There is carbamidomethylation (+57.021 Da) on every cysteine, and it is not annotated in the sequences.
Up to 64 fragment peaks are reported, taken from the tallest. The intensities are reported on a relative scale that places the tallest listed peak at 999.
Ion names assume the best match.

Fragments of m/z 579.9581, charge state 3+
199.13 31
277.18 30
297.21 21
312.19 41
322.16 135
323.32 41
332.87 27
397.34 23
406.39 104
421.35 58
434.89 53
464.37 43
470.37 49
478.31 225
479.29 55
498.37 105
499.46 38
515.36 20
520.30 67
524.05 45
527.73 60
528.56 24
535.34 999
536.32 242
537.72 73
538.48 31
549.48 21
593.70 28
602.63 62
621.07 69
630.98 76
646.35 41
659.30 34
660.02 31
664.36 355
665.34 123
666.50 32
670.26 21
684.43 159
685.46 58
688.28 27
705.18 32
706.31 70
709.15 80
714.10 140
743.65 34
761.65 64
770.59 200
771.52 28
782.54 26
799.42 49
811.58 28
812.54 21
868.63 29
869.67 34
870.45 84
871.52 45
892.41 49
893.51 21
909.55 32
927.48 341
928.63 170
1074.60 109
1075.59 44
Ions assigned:
322.16	y(2)
421.35	y(3)
478.31	y(4)
535.34	y(5)
664.36	y(6)
406.39	y(7)++
434.89	y(8)++
714.10	y(13)++
770.59	y(14)++
199.13	b(2)
312.19	b(3)
498.37	b(4)
684.43	b(6)
799.42	b(7)
870.45	b(8)
927.48	b(9)
464.37	b(9)++
1074.60	b(10)
630.98	b(12)++
659.30	b(13)++
646.35	y(6)-H2O
479.29	y(4) isotope
499.46	b(4) isotope
536.32	y(5) isotope
665.34	y(6) isotope
685.46	b(6) isotope
871.52	b(8) isotope
928.63	b(9) isotope
1075.59	b(10) isotope
Putative peptide: VVLWGEDAGFEGGVFR
ID confidence: confident
Modified residues: none; Molecular formula: C81H116N20O23; Species: Mesomycoplasma hyopneumoniae; Precursor neutral mass: 1736.852 Da

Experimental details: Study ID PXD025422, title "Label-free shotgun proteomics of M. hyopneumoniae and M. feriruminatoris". Species listed for the study: Mesomycoplasma hyopneumoniae 232 and Mycoplasma feriruminatoris. Whole-proteome label-free shotgun comparison of a slow-growing mycoplasma (M. hyopneumoniae) and a fast-growing one (M. feriruminatoris) to study proteome features linked to growth rate. Cells of each species were grown in their own medium, lysed with urea or SDS buffer, with two biological replicates per condition and species. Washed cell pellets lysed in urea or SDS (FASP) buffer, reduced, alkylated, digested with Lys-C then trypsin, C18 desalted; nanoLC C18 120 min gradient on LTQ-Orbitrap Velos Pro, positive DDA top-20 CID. Sample conditions: strain: 232; material: cells; medium: Hayflick medium without glucose with 0.5% sodium pyruvate; time: 48 h growth. The proteins had been digested by trypsin. Note that the data were acquired on LTQ Orbitrap Velos with CID fragmentation. MS2 resolution: low (0.5 m/z tolerance).